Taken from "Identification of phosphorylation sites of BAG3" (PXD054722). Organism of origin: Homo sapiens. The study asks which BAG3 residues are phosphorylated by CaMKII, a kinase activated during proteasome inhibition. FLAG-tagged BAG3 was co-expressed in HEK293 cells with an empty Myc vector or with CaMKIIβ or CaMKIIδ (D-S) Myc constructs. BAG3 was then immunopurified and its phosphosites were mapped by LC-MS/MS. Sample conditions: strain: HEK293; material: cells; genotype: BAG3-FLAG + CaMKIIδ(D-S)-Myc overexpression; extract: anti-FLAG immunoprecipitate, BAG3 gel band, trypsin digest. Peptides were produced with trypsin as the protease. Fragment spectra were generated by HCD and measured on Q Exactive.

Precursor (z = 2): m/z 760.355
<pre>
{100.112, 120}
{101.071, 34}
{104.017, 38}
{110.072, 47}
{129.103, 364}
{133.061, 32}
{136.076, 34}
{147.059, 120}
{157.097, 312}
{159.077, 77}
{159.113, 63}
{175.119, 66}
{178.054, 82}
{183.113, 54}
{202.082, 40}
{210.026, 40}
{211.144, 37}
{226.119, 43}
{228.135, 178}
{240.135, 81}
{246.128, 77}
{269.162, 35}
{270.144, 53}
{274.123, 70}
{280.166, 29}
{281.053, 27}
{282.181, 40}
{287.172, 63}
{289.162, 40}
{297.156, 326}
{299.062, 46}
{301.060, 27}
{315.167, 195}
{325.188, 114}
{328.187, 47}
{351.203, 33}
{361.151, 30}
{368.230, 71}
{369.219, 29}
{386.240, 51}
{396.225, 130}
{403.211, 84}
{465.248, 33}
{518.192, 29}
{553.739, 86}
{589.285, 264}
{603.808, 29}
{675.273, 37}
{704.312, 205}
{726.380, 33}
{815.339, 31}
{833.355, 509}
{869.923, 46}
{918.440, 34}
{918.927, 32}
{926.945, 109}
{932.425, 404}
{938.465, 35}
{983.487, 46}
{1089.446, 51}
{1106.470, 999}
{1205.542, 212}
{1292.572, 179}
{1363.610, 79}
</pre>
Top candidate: GVASVC(pam)VEDWNNR
Confidence: 90%
Mods: propionamide on C6; Elemental formula: C63H98N20O22S; Theoretical neutral mass: 1518.6885 Da; Share of listed intensity explained: 71%; Bonds covered: 10 of 12; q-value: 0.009; Neutral mass: 1518.695 Da
Assignments:
| m/z | ion |
|---|---|
| 1106.470 | y8 |
| 833.355 | y6 |
| 932.425 | y7 |
| 129.103 | a2 |
| 297.156 | b4-18 |
| 157.097 | b2 |
| 589.285 | y4 |
| 1205.542 | y9 |
| 704.312 | y5 |
| 315.167 | b4 |
| 1292.572 | y10 |
| 228.135 | b3 |
| 396.225 | b5-18 |
| 553.739 | y8^2 |
| 1363.610 | y11 |
| 246.128 | int VC(pam)-28 |
| 159.077 | int AS |
| 274.123 | int VC(pam) |
| 175.119 | y1 |
| 287.172 | a4 |
| 1089.446 | y8-17 |
| 289.162 | y2 |
| 815.339 | y6-18 |
| 518.192 | int C(pam)VED |